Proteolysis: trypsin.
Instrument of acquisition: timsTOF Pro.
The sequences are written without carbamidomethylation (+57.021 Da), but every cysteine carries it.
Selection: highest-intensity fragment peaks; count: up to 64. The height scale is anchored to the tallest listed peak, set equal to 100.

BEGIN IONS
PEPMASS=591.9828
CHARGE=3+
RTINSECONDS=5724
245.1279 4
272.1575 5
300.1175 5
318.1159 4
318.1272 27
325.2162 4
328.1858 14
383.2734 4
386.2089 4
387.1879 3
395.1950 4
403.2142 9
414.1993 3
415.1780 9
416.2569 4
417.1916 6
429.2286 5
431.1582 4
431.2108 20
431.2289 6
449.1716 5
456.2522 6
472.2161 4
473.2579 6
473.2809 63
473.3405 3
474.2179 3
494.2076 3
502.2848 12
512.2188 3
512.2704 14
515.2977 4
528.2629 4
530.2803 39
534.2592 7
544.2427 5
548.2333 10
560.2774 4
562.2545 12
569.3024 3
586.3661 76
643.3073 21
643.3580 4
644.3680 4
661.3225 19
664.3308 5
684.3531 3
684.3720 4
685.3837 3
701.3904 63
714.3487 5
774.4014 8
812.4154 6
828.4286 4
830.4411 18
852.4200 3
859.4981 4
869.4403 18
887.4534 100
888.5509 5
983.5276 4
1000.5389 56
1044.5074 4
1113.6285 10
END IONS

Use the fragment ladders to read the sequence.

Precursor (3+) at m/z 591.9828: neutral mass 1772.927 Da.

y ions: C-terminus first, starting mass water plus a proton (19.018):
y(n) 416.2569: +397.2391 = residues not identified by this step
y(n) 473.2809: +57.0240 = G
y(n) 586.3661: +113.0852 = L/I
y(n) 701.3904: +115.0243 = D
y(n) 830.4411: +129.0507 = E
y(n) 887.4534: +57.0123 = G
y(n) 1000.5389: +113.0855 = L/I
y(n) 1113.6285: +113.0896 = L/I
Gap from the last y ion to MH+: 660.31 = residues not identified by this step

b series (read from the N-terminus; start 1.007, a proton):
b(n) 318.1272: +317.1199 = a gap, perhaps M + W
b(n) 431.2108: +113.0836 = L/I
b(n) 530.2803: +99.0695 = V
b(n) 661.3225: +131.0422 = M
b(n) 774.4014: +113.0789 = L/I

Reading, N- to C-terminus: [317.1199 Da]LVMLLGEDLG[397.2391 Da] (unresolved stretches are given as masses). I and L are not distinguished.

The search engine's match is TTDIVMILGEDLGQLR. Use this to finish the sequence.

Gap 317.1199 -> TTD (317.122)
Gap 397.2391 -> QLR (397.244)
Its calculated mass is 1772.934 Da, and the precursor gives 1772.927.

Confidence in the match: firm, 99%
Assigned peaks: 416.2569 is y3 +QLR, 473.2809 is y4 +G, 586.3661 is y5 +L, 701.3904 is y6 +D, 830.4411 is y7 +E, 887.4534 is y8 +G, 1000.5389 is y9 +L, 1113.6285 is y10 +I, 318.1272 is b3 +TTD, 431.2108 is b4 +I, 530.2803 is b5 +V, 661.3225 is b6 +M, 774.4014 is b7 +I, 456.2522 is y4-NH3, 684.3720 is y6-NH3, 812.4154 is y7-H2O, 869.4403 is y8-H2O, 828.4286 is y15-NH3++, 300.1175 is b3-H2O, 512.2704 is b5-H2O, 643.3073 is b6-H2O, 403.2142 is a4, 502.2848 is a5, 328.1858 is int DIV, 414.1993 is int DLGQ, 415.1780 is int LGED